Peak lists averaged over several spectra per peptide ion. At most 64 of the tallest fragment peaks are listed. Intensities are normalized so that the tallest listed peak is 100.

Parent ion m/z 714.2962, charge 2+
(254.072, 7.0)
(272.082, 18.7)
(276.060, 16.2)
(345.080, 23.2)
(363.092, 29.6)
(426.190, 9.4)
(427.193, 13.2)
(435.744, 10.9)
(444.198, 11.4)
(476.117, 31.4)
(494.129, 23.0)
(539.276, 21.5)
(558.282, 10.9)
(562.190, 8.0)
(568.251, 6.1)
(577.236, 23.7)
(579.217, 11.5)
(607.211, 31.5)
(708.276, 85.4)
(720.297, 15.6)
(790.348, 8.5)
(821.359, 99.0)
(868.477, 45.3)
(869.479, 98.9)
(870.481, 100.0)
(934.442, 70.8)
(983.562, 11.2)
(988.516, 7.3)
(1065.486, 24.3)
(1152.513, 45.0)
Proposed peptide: DC[Carbamidomethyl]SMLIMDEADK
Match confidence: 0.99
Runners-up: n/a
Modifications: carbamidomethylation on C2; Explained intensity: 60%; Backbone bonds with an ion: 6 of 11; Order taken from the database: D1-C2, D8-K12
Peak identities:
  577.236 y5
  708.276 y6
  821.359 y7
  934.442 y8
  1065.486 y9
  1152.513 y10
  276.060 b2
  363.092 b3
  494.129 b4
  607.211 b5
  720.297 b6
  444.198 y4-H2O
  568.251 y10-NH3++
  345.080 b3-H2O
  476.117 b4-H2O
  579.217 a5

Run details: The sample under study is from Zea mays. Acquired with CID fragmentation.